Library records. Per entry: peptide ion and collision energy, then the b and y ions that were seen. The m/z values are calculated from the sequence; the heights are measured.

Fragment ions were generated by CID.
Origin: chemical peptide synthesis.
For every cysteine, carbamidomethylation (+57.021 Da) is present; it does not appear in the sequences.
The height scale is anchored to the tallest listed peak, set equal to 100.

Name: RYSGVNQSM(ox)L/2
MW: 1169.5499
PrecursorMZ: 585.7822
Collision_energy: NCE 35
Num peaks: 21
279.137 18 y2
282.150 1 b5 2+
320.172 9 b2
339.172 1 b6 2+
366.169 28 y3
403.201 3 b7 2+
407.204 7 b3
446.717 8 b8 2+
464.225 4 b4
494.228 16 y4
520.235 100 b9 2+
563.294 80 b5
608.271 45 y5
677.337 21 b6
707.339 2 y6
764.361 6 y7
805.395 51 b7
851.393 9 y8
892.427 33 b8
1014.456 1 y9
1039.463 5 b9

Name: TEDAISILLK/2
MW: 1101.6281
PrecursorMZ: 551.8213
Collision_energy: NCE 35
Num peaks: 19
231.098 27 b2
260.197 3 y2
346.124 11 b3
373.281 5 y3
379.263 1 y7 2+
417.162 12 b4
436.776 1 y8 2+
486.365 6 y4
501.298 1 y9 2+
530.246 14 b5
573.397 35 y5
617.278 2 b6
686.481 23 y6
730.362 1 b7
757.518 15 y7
843.446 2 b8
872.545 100 y8
956.530 3 b9
1001.588 1 y9

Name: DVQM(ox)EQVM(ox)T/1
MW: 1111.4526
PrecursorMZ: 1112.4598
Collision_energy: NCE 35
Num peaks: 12
343.161 1 b3
366.169 1 y3
490.197 4 b4
494.228 3 y4
619.239 11 b5
623.271 2 y5
747.298 23 b6
770.306 7 y6
846.366 100 b7
898.365 13 y7
993.402 70 b8
997.433 1 y8

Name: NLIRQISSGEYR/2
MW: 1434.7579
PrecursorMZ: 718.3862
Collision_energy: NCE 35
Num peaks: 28
228.134 2 b2
338.182 64 y2
341.218 4 b3
406.201 1 y7 2+
456.767 1 b8 2+
467.225 2 y3
470.230 1 y8 2+
485.277 1 b9 2+
497.319 9 b4
524.246 4 y4
548.281 2 y9 2+
549.799 1 b10 2+
604.823 4 y10 2+
611.278 5 y5
625.378 3 b5
631.330 1 b11 2+
661.365 2 y11 2+
698.310 16 y6
738.462 8 b6
811.394 10 y7
825.494 6 b7
912.526 4 b8
939.453 17 y8
969.548 6 b9
1095.554 1 y9
1098.590 100 b10
1208.638 1 y10
1261.654 10 b11

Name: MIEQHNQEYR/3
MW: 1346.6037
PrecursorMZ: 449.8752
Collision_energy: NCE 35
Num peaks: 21
175.119 8 y1
234.116 1 y3 2+
245.132 11 b2
298.145 1 y4 2+
338.182 55 y2
355.167 10 y5 2+
374.174 2 b3
377.171 39 b6 2+
423.696 10 y6 2+
441.200 32 b7 2+
467.225 15 y3
502.233 4 b4
505.722 50 b8 2+
552.247 100 y8 2+
587.253 6 b9 2+
595.283 22 y4
608.789 69 y9 2+
639.292 5 b5
709.326 18 y5
753.335 1 b6
846.385 1 y6

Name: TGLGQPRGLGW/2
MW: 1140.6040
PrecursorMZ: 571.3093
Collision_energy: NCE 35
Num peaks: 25
205.097 3 y1
262.119 10 y2
272.160 9 b3
329.182 4 b4
343.193 1 y6 2+
375.203 1 y3
384.212 1 b8 2+
407.222 1 y7 2+
432.224 3 y4
435.733 2 y8 2+
457.241 24 b5
469.264 5 b10 2+
492.275 25 y9 2+
520.785 4 y10 2+
554.293 4 b6
588.325 1 y5
685.378 100 y6
710.394 3 b7
767.416 1 b8
813.437 10 y7
870.458 36 y8
880.500 19 b9
937.521 8 b10
983.542 2 y9
1040.564 1 y10

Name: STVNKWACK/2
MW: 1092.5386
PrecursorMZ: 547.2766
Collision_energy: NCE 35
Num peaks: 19
189.087 10 b2
288.155 10 b3
307.143 31 y2
378.181 27 y3
394.208 2 b7 2+
402.198 14 b4
403.703 16 y6 2+
453.237 100 y7 2+
474.224 19 b8 2+
503.761 27 y8 2+
530.293 60 b5
564.260 66 y4
692.355 27 y5
716.373 18 b6
787.410 26 b7
806.398 71 y6
905.466 37 y7
947.440 53 b8
1006.514 2 y8